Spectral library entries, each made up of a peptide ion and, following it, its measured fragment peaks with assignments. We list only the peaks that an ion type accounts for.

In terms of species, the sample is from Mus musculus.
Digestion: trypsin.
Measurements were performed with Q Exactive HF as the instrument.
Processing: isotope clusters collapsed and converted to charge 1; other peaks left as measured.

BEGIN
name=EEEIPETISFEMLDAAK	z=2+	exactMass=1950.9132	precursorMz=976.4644
"Product m/z","Relative [%]","Ion"
"147.112","10","y1"
"231.096","24","a2"
"241.081","100","b2-H2O"
"259.091","62","b2"
"289.186","11","y3"
"310.138","33","PET-H2O internal"
"328.150","37","PET internal"
"370.125","55","b3-H2O"
"388.134","79","b3"
"404.213","8","y4"
"517.296","7","y5"
"777.378","7","y7"
"778.380","7","y7 isotope"
"924.446","6","y8"
"1011.481","44","y9"
"1225.606","21","y11"
END
Certainty: 99%

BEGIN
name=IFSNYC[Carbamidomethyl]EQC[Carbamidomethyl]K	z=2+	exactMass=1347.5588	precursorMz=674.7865
"Product m/z","Relative [%]","Ion"
"120.080","100","Imm-F"
"129.102","18","y1-H2O"
"130.086","11","y1-NH3"
"136.075","41","Imm-Y"
"147.112","11","y1"
"233.164","74","a2"
"261.159","22","b2"
"307.142","13","y2"
"365.144","9","SNY internal"
"417.188","6","y3-H2O"
"418.178","8","y3-NH3"
"435.202","8","y3"
"564.243","10","y4"
"724.267","21","y5"
"887.329","16","y6"
"1001.371","6","y7"
"1088.393","15","y8"
END
Certainty: 99%

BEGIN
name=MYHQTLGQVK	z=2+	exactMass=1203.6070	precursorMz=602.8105
"Product m/z","Relative [%]","Ion"
"84.044","8","Imm-Q-NH3"
"84.081","37","Imm-K-NH3"
"86.096","44","Imm-L/I"
"101.071","12","Imm-Q"
"104.053","10","Imm-M"
"110.071","100","Imm-H"
"129.102","33","y1-H2O"
"130.086","23","y1-NH3"
"136.075","94","Imm-Y"
"147.112","42","y1"
"186.086","6","GQ internal"
"215.139","14","TL internal"
"246.181","14","y2"
"266.124","14","HQ internal"
"267.115","22","a2"
"301.127","9","YH internal"
"414.155","9","b3-H2O"
"431.261","14","y4"
"432.169","23","b3"
"446.749","6","y8-H2O^2"
"645.391","19","y6"
"756.432","14","y7-NH3"
"773.452","16","y7"
"910.508","50","y8"
END
Certainty: 99%